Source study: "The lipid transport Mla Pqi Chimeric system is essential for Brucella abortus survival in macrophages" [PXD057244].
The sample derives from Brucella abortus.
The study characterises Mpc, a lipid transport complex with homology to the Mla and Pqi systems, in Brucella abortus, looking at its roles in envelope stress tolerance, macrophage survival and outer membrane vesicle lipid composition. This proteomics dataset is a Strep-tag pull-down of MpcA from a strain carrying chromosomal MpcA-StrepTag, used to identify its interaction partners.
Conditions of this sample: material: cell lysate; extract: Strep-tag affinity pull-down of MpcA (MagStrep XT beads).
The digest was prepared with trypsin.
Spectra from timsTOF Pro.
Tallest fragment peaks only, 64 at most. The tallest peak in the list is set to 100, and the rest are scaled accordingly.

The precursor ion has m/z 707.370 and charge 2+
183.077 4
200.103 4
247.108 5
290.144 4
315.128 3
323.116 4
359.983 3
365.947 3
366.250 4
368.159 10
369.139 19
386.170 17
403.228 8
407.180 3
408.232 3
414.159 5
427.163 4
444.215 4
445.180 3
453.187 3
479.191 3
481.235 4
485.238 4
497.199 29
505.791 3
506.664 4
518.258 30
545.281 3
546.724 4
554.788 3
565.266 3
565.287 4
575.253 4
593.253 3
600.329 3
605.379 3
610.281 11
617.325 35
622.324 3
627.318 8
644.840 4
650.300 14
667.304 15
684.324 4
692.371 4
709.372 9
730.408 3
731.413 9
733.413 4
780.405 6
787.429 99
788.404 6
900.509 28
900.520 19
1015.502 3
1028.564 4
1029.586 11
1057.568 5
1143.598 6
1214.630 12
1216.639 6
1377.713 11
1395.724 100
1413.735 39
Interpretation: QAADQLGLVDLDR
Confidence: 0.99
Elemental formula: C59H100N18O22
Calculated monoisotopic mass: 1412.7260 Da
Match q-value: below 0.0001
Source protein: Arginine--tRNA ligase (argS, Q57DN0)
Stretches of unproven order: Q1-A2, D12-R13
Identified fragments:
b_2-17 183.077
b_2 200.103
y_2 290.144
internal ADQ 315.128
b_4-18 368.159
b_4-17 369.139
b_4 386.170
y_3 403.228
b_5-17 497.199
y_9-18(2+) 505.791
y_4 518.258
b_6-17 610.281
y_5 617.325
b_6 627.318
b_7-17 667.304
b_7 684.324
y_6 730.408
y_7 787.429
y_8 900.520
y_9 1028.564
y_10 1143.598
y_11 1214.630
p 1413.735